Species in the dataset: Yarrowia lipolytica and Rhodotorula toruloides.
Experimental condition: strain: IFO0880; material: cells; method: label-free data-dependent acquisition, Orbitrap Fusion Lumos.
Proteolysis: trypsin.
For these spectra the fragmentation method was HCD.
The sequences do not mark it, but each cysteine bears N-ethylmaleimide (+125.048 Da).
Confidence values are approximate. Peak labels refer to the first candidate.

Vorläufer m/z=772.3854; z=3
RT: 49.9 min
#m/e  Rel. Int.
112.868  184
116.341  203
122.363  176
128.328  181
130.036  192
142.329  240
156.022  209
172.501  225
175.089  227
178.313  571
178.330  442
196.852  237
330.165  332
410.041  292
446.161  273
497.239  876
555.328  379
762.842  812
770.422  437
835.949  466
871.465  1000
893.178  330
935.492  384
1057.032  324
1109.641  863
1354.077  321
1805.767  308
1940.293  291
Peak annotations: 175.089 is a2; 330.165 is TEV internal; 555.328 is y11²⁺; 770.422 is y15²⁺; 835.949 is y16²⁺; 871.465 is y17²⁺; 935.492 is y18²⁺; 1057.032 is y20²⁺; 1109.641 is y11
Candidates, best first: {"MANEQAMTEVTPTVNAGGRLPK": "fairly confident, 90%"}
PTMs: none; Monoisotopic mass: 2314.1410 Da; Backbone bonds with an ion: 6 of 21; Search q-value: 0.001; From protein: RHTO0S11e03796g1_1 (RHTO0S_11e03796g, A0A061B750); Residues: 44-65; Protein's organism: Rhodotorula toruloides; Order taken from the database: M1-A2, N3-E4, T8-T11, P12-K22